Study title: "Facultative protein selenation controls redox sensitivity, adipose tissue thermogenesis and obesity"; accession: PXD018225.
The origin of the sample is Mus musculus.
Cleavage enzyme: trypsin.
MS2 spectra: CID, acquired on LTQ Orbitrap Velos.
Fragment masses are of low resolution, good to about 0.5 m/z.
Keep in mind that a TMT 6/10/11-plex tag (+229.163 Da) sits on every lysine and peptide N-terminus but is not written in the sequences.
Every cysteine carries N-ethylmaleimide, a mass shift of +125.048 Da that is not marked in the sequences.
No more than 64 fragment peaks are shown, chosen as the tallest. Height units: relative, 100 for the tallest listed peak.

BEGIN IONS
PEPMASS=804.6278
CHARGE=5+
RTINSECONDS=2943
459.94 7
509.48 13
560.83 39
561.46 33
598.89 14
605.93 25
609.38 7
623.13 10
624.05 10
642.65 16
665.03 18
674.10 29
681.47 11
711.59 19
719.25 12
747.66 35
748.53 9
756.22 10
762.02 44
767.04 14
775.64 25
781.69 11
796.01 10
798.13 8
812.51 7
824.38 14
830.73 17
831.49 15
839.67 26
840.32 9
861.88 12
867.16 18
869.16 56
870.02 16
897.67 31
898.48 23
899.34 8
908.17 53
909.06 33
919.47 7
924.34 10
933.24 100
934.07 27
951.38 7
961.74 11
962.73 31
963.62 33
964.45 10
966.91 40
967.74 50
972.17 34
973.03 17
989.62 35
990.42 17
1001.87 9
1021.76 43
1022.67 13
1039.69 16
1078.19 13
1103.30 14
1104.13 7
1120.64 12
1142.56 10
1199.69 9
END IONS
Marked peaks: y(8) 1120.64; y(8) 2+ 560.83; y(10) 2+ +WD 711.59; y(12) 2+ +QQ 839.67; y(13) 2+ +H 908.17; y(14) 2+ +Q 972.17; y(15) 2+ +V 1021.76; y(16) 2+ +L 1078.19; y(16) 3+ 719.25; y(18) 3+ +GA 762.02; y(19) 2+ +D 1199.69; b(4) 2+ 459.94; b(5) 2+ +V 509.48; b(7) 2+ +CT 674.10; b(8) 2+ +F 747.66; b(10) 2+ +QD 869.16; b(11) 2+ +G 897.67; b(12) 2+ +A 933.24; b(13) 2+ +L 989.62; b(15) 2+ +VQ 1103.30; b(16) 3+ +H 781.69; b(17) 3+ +Q 824.38; y(9)-H2O 2+ 609.38; y(11) 2+ or b(16)-H2O 3+ 775.64
ID: KTETVCTFQDGALVQHQQWDGKESTITR, 99%
Mods: only the fixed ones | Intensity explained: 51% | Protein: Fatty acid-binding protein 5 (Fabp5, Q05816) | Protein's organism: Mus musculus | Neutral mass: 4018.103 Da | Order not shown by the fragments: K1-T4, C6-T7, W19-D20, G21-R28